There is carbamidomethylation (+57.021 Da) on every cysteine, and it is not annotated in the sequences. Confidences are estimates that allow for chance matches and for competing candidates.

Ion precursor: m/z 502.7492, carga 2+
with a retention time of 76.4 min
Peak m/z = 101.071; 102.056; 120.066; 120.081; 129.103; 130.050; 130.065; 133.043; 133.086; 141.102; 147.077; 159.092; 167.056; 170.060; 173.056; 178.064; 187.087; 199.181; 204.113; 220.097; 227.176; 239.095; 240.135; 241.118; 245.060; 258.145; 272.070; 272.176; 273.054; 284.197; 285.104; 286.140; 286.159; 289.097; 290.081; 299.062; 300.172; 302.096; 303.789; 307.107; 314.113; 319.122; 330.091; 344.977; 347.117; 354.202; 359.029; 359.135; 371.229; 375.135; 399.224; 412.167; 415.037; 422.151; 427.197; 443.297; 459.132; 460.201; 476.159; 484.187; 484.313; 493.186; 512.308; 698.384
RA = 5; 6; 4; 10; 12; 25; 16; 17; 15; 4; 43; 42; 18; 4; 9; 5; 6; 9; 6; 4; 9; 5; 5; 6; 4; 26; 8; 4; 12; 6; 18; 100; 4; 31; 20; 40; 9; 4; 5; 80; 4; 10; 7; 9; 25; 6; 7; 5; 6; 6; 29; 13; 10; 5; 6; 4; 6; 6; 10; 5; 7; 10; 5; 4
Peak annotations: 147.077 -> y1; 307.107 -> y2; 493.186 -> y3; 173.056 -> b2; 286.140 -> b3; 399.224 -> b4; 512.308 -> b5; 698.384 -> b6; 130.050 -> y1-NH3; 289.097 -> y2-H2O; 290.081 -> y2-NH3; 476.159 -> y3-NH3; 258.145 -> a3; 371.229 -> a4; 484.313 -> a5; 199.181 -> int. LL-CO; 227.176 -> int. LL; 272.176 -> int. LW-CO; 284.197 -> int. GLL; 300.172 -> int. LW; 319.122 -> int. WC-CO; 347.117 -> int. WC; 460.201 -> int. LWC; 101.071 -> imm Q; 133.043 -> imm C(cam); 159.092 -> imm W
Plausible peptides:
1. DGLLLWCQ, 99%
Modifications: only the fixed ones
Theoretical neutral mass: 1003.4797 Da
Share of listed intensity explained: 64%
Bond coverage: 6 of 7
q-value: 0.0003
Protein: Alpha-actinin-1-like (LOC116297027, A0A6P8HXB0)
Protein positions: 143-150
Precursor neutral mass: 1003.484 Da
Peptide ends: one end was not made by the enzyme

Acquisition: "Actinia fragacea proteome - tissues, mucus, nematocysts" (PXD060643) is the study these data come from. The biological source of the sample is Actinia fragacea. Sample conditions: extract: SDT buffer protein extract, trypsin digest. The protease used was trypsin. Run on Q Exactive HF, fragmented with HCD.